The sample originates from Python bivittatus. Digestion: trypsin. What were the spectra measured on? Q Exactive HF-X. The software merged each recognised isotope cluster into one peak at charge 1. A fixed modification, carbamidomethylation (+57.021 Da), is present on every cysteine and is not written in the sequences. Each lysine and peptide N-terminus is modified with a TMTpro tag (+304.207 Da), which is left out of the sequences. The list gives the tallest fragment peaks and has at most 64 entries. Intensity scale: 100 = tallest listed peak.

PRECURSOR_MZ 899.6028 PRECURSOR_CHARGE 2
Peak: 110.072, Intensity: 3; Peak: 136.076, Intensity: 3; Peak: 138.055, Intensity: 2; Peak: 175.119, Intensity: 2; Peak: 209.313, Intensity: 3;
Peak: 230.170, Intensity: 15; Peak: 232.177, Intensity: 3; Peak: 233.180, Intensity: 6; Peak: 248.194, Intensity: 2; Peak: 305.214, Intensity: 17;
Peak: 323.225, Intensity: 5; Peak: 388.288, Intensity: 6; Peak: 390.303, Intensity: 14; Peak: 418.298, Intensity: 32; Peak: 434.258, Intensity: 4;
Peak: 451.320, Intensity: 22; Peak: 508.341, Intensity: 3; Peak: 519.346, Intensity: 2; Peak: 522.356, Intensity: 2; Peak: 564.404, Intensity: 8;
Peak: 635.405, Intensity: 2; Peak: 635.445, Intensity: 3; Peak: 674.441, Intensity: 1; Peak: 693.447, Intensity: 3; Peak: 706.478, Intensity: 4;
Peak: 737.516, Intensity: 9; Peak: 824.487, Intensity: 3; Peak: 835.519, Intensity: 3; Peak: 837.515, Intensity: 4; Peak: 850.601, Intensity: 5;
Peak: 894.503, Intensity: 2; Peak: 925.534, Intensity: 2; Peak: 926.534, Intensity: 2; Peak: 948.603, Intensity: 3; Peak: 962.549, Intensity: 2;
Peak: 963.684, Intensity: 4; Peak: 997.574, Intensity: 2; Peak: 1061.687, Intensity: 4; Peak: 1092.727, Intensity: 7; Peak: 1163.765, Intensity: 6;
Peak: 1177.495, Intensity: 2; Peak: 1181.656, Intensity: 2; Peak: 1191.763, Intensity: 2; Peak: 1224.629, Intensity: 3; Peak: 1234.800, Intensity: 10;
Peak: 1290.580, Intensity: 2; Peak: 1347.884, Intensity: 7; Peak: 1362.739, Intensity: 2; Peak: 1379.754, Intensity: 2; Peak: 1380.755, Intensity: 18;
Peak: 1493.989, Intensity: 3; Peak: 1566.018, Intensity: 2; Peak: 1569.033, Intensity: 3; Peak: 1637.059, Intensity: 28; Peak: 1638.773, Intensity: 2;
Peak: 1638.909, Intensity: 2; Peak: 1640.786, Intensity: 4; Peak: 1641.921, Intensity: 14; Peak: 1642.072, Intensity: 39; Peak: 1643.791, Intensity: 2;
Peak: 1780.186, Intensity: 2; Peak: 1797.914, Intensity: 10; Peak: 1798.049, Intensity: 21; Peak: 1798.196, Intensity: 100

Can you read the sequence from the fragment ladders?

Precursor m/z 899.6028 at 2+ works out to 1797.191 Da neutral mass.

y ladder, read from the C-terminal end, beginning with water plus a proton (19.018):
y1 451.320: +432.302 = K(+304.21)
y2 564.404: +113.084 = L/I
y3 635.445: +71.041 = A
y4 706.478: +71.033 = A
y5 835.519: +129.041 = E
y6 948.603: +113.084 = L/I
y7 1061.687: +113.084 = L/I
Gap between the last y ion and the whole peptide (MH+): 736.51 = K(+304.21) with the terminal +304.21

Stepping through the b ions from the N-terminus, beginning from a proton (1.007):
b1 737.516: +736.509 = K(+304.21) with the terminal +304.21
b2 850.601: +113.085 = L/I
b3 963.684: +113.083 = L/I
b4 1092.727: +129.043 = E
b5 1163.765: +71.038 = A
b6 1234.800: +71.035 = A
b7 1347.884: +113.084 = L/I
Taking water and the last b ion from MH+ leaves 432.30 = K(+304.21)

We match the spectrum to KLLEAALK, calculated mass 1797.191 Da. These steps cannot tell L from I.

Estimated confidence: 0.99
Assigned peaks: 451.320 is y1 +K | 564.404 is y2 +L | 635.445 is y3 +A | 706.478 is y4 +A | 835.519 is y5 +E | 948.603 is y6 +L | 1061.687 is y7 +L | 737.516 is b1 +K | 850.601 is b2 +L | 963.684 is b3 +L | 1092.727 is b4 +E | 1163.765 is b5 +A | 1234.800 is b6 +A | 1347.884 is b7 +L | 674.441 is b7^2 | 1798.196 is precursor | 305.214 is whole tag